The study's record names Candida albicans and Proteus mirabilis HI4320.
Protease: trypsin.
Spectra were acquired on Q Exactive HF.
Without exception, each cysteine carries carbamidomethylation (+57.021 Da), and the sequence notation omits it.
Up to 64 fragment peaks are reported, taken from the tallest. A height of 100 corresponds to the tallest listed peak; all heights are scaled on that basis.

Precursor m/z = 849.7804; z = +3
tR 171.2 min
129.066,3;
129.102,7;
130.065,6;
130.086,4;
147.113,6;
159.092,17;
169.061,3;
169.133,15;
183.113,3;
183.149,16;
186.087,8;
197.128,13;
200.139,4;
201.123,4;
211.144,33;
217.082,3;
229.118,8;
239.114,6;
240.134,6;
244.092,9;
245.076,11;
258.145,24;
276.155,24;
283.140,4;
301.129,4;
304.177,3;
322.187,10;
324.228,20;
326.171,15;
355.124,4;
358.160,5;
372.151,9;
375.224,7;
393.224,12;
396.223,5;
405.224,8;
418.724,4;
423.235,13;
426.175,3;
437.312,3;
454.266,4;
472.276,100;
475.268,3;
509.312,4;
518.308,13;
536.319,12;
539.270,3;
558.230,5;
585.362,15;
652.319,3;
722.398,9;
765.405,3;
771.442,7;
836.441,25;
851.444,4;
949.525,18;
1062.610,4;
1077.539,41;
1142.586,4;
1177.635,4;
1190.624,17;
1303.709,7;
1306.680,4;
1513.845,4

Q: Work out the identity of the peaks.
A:
- 147.11: y1
- 276.16: y2
- 375.22: y3
- 472.28: y4
- 585.36: y5
- 771.44: y6
- 1142.59: y9
- 322.19: b3
- 423.24: b4
- 536.32: b5
- 722.40: b6
- 836.44: b7
- 418.72: b7^2+
- 949.53: b8
- 475.27: b8^2+
- 1062.61: b9
- 1177.64: b10
- 1306.68: b11
- 129.10: y1-H2O
- 130.09: y1-NH3
- 258.15: y2-H2O
- 454.27: y4-H2O
- 304.18: b3-H2O
- 405.22: b4-H2O
- 518.31: b5-H2O
- 169.13: int PV-CO
- 183.15: int LP-CO
- 197.13: int PV
- 201.12: int LD-CO
- 211.14: int LP
- 217.08: int DE-CO
- 229.12: int LD
- 239.11: int HT
- 244.09: int DQ
- 245.08: int DE
- 301.13: int WN
- 326.17: int PVE
- 358.16: int LDE
- 372.15: int DQQ
- 558.23: int DQQW
- 159.09: immonium W

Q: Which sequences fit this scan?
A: AIHTLWNILDEVDQQWLPVEK (0.99)
Further peaks fit a co-eluting peptide: GQPLILPEMVIDAFR (2+), giving b2 186.09, b3 283.14, y3 393.22, b4 396.22, b5 509.31, y7 851.44, y9 1077.54, y10 1190.62, y11 1303.71, y13 1513.85